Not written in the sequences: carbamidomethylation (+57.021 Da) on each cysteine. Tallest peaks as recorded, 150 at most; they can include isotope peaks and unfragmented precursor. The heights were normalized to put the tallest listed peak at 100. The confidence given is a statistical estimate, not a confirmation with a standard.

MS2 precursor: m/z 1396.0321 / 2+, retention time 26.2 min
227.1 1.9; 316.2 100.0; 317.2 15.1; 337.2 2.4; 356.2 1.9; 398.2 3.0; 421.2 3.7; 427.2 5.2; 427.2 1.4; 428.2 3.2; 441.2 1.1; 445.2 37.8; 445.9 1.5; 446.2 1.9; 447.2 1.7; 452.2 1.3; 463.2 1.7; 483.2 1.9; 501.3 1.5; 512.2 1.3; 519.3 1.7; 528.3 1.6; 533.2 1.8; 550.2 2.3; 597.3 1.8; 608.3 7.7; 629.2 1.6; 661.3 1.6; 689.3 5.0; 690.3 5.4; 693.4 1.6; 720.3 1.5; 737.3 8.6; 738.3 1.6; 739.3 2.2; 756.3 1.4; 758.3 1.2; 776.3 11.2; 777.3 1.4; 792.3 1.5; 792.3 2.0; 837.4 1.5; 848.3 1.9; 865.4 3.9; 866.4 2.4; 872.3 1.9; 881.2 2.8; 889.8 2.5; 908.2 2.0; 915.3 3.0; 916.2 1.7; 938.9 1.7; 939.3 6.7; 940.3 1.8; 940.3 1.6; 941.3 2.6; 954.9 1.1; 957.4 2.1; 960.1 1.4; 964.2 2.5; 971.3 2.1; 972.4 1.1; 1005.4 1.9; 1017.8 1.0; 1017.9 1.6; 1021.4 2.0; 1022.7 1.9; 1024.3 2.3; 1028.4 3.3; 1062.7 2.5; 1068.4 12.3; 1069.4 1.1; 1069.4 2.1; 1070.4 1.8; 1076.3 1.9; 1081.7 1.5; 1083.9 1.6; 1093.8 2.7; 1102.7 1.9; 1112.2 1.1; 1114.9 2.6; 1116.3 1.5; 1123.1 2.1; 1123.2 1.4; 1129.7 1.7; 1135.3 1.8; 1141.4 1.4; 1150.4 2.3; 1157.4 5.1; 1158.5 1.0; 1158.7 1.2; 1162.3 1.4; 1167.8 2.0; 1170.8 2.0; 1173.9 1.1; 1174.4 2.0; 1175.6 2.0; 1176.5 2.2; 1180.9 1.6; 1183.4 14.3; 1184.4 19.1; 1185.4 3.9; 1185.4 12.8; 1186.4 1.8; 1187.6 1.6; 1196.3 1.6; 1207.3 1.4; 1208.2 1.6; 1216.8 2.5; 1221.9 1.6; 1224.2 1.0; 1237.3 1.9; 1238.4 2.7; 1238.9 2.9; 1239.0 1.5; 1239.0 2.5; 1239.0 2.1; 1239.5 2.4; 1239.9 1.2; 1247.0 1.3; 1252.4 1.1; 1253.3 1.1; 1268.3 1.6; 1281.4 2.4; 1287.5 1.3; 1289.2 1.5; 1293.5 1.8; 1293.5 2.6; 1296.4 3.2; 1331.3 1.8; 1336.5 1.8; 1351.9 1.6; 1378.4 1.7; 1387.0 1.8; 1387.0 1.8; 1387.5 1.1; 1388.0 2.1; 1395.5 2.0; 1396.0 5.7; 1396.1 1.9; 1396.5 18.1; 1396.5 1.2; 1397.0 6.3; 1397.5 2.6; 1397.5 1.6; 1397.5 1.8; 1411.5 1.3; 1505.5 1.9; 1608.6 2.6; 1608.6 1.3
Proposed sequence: M(ox)EPEGESYEDPPQEEYQEYEPEA
Probability correct: 0.99
Chemical formula: C119H163N25O51S | Calculated mass: 2790.0650 Da | Mass error: -5.5 ppm | Backbone bonds with an ion: 12 of 22 | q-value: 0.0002 | From protein: Beta-synuclein (SNCB, Q16143) | Measured neutral mass: 2790.050 Da | Order not shown by the fragments: M1-E6, P11-E14, P21-A23
Fragment ions:
316.2  y3
445.2  y4
608.3  y5
737.3  y6
865.4  y7
1028.4  y8
1157.4  y9
1608.6  y13
689.3  b6
776.3  b7
939.3  b8
1068.4  b9
1183.4  b10
427.2  y4-H2O
738.3  y6 13C
777.3  b7 13C
866.4  y7 13C
940.3  b8 13C
1069.4  b9 13C
1158.5  y9 13C

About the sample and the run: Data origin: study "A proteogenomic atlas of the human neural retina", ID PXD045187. Organism: Homo sapiens. Conditions of this sample: material: neural retina; clinical group: healthy (no visual impairment). The protease here was chymotrypsin. The instrument in this experiment was timsTOF Pro 2. MS2 resolution: low (0.5 m/z tolerance).